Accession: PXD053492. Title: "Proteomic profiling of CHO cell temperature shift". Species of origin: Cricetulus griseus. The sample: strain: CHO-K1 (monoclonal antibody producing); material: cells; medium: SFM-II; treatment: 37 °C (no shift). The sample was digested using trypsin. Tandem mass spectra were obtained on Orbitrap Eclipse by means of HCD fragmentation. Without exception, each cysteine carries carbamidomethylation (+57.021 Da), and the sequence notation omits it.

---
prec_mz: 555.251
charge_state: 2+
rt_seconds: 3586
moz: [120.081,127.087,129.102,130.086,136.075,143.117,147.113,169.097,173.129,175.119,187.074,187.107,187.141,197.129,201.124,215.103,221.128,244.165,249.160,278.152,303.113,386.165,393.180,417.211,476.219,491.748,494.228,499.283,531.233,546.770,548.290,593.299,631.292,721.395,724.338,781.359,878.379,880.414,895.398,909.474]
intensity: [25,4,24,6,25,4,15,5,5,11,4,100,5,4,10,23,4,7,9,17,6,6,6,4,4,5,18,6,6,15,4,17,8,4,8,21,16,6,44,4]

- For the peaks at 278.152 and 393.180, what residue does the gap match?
  Difference 115.028, in line with aspartate (D) (residue mass 115.027).

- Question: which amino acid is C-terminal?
  Lysine, symbol K.

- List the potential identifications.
  DVNGMVTDMK
Posterior probability: 99%
Runners-up: nothing close

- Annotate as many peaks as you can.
  129.102: y1-H2O; 130.086: y1-NH3; 147.113: y1; 173.129: int(VT-CO); 187.107: a2; 201.124: int(VT); 215.103: b2; 278.152: y2; 303.113: int(NGM); 386.165: b4; 393.180: y3; 476.219: y4-H2O; 494.228: y4; 593.299: y5; 724.338: y6; 781.359: y7; 878.379: y8-NH3; 895.398: y8

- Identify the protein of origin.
  Nuclear pore complex protein Nup214 (Nup214, A0A9J7JWP6), residues 147 to 156 (other genes whose proteins hold it: 1).

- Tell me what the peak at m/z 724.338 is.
  It is y6 at m/z 724.338: the last 6 residues (MVTDMK), charge 1+.

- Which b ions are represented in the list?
  b2 and b4.